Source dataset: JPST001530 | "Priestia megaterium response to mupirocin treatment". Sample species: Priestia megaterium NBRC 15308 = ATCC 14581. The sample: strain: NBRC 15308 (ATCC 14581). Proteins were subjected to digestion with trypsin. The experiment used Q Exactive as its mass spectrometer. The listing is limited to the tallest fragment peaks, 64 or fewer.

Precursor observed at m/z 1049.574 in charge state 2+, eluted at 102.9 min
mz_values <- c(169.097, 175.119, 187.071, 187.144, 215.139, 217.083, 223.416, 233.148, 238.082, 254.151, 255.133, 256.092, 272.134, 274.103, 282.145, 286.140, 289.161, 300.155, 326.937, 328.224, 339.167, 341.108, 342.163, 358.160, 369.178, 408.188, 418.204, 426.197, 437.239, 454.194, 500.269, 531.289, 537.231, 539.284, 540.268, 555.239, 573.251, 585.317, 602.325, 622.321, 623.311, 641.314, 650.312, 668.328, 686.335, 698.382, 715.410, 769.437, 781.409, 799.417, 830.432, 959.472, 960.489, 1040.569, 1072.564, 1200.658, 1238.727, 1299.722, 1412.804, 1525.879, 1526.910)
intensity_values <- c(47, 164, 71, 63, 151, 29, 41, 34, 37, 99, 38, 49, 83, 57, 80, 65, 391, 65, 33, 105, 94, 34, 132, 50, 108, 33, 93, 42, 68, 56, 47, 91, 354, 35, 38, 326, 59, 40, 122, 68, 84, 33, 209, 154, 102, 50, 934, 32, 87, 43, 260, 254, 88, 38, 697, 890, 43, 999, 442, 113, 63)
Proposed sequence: EGIGDTLIVKLEDIAIENR (secure, 99%)
Modified residues: none
Monoisotopic mass: 2097.1317 Da
Explained intensity: 78%
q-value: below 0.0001
Taxon: Priestia megaterium
Measured neutral mass: 2097.133 Da
Residues whose order the peaks leave open: E1-G2, G4-T6
What each peak is:
175.119	y1
187.071	b2
187.144	int. TL-CO
215.139	int. TL
217.083	int. DT
256.092	int. GDT-H2O
272.134	y2-NH3
274.103	int. GDT
282.145	b3-H2O
286.140	int. IGD
289.161	y2
300.155	b3
328.224	int. TLI
339.167	b4-H2O
358.160	int. LED
418.204	y3
454.194	b5-H2O
531.289	y4
555.239	b6-H2O
573.251	b6
602.325	y5
668.328	b7-H2O
686.335	b7
698.382	y6-NH3
715.410	y6
781.409	b8-H2O
799.417	b8
830.432	y7
959.472	y8
1040.569	p-H2O++
1072.564	y9
1200.658	y10
1299.722	y11
1412.804	y12